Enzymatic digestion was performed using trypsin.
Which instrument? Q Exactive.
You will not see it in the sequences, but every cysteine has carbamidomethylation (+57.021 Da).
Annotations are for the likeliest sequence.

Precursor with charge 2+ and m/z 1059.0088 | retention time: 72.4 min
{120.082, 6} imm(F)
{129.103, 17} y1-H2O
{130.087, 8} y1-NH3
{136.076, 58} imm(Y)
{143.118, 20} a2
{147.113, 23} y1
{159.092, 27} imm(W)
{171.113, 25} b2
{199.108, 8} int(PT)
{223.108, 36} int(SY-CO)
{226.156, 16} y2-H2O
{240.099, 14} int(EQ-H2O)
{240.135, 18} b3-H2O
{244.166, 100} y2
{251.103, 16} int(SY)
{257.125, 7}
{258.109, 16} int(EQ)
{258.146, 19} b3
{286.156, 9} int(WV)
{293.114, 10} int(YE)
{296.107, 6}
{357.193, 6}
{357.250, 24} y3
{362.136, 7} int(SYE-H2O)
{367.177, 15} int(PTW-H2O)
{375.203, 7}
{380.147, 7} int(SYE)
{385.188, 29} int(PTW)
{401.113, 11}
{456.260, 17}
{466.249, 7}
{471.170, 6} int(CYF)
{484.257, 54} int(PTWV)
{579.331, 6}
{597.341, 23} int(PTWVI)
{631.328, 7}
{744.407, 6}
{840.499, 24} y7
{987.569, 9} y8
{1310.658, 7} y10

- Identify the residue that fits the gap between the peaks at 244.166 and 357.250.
  That is a gap of 113.084, so it matches leucine or isoleucine (L/I) (residue mass 113.084).

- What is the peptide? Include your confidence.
  GLSYEQECYFPTWVIPK
Probability correct: 0.99

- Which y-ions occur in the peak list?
  y1, y2, y3, y7, y8 and y10.